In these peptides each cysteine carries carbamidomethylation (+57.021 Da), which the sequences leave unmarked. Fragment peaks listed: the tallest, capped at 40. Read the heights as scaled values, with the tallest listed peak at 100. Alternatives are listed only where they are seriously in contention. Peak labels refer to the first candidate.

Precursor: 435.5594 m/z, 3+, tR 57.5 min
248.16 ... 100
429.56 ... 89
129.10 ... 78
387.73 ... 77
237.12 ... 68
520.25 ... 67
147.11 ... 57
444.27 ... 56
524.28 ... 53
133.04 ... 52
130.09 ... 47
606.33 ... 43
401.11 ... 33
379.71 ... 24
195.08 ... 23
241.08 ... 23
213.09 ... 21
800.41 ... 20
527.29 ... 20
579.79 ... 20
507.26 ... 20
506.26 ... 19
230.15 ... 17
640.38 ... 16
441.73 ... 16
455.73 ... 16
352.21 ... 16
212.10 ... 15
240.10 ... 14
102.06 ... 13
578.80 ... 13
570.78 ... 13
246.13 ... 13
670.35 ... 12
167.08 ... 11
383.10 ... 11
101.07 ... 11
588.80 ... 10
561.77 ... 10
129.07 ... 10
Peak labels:
m/z 147.11: y1
m/z 248.16: y2
m/z 352.21: y6++
m/z 387.73: y7++
m/z 444.27: y8++
m/z 524.28: y9++
m/z 588.80: y10++
m/z 129.10: y1-H2O
m/z 130.09: y1-NH3
m/z 230.15: y2-H2O
m/z 240.10: b2-H2O
m/z 241.08: b2-NH3
m/z 401.11: b3-NH3
m/z 455.73: b8-H2O++
m/z 520.25: b9-H2O++
m/z 570.78: b10-H2O++
m/z 101.07: a1
m/z 429.56: precursor-H2O+++
m/z 102.06: immonium E
m/z 133.04: immonium C(cam)
First choice: QECLARGLETK
Assignment confidence: 0.99
Modifications: only the fixed ones | Molecular formula: C53H93N17O19S | Monoisotopic mass: 1303.6554 Da | Source protein: SAP domain-containing ribonucleoprotein (SARNP, P82979) | Location: 18-28 | Species: Homo sapiens | Precursor neutral mass: 1303.656 Da | Stretches of unproven order: R6-E9

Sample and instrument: Sample source (organism): Homo sapiens. Experimental condition: material: colorectal tissue, microdissected cells (FFPE); clinical group: normal mucosa. The digestion used trypsin. Acquired with HCD fragmentation.